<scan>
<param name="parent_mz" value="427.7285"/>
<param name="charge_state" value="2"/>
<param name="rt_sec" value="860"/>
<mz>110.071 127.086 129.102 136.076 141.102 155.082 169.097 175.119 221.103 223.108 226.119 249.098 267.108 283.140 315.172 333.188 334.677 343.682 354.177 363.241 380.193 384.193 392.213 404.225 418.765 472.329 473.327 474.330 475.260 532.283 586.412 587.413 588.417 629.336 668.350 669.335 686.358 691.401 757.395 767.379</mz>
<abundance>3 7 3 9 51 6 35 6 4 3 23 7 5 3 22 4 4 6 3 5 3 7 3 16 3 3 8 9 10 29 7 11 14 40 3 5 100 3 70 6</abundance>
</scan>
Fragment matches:
mz,ion
175.119,y(1)
333.188,y(3)
404.225,y(4)
475.260,y(5)
532.283,y(6)
629.336,y(7)
315.172,y(7)^2
686.358,y(8)
343.682,y(8)^2
757.395,y(9)
169.097,b(2)
226.119,b(3)
380.193,b(5)
668.350,y(8)-H2O
669.335,y(8)-NH3
334.677,y(8)-H2O^2
141.102,a(2)
127.086,internal-GP-CO
155.082,internal-GP
283.140,internal-AGPG
Sequence: PAGPGAATGR [0.99]
Molecular formula: C35H59N13O12
Mass error: +2.1 ppm
Backbone bonds with an ion: 8 of 9
From protein: Pyruvate, phosphate dikinase (Amuc_1974, B2UNS1)
Location: 421-430
Residues the ladder does not order: T8-G9

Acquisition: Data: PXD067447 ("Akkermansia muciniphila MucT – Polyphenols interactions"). This sample is of Akkermansia muciniphila ATCC BAA-835 origin. Sample conditions: strain: MucT (ATCC BAA-835); material: cells; medium: basal medium; treatment: vehicle control; time: 21 h. Cleaved with trypsin. Fragmentation: HCD; instrument: Orbitrap Exploris 480.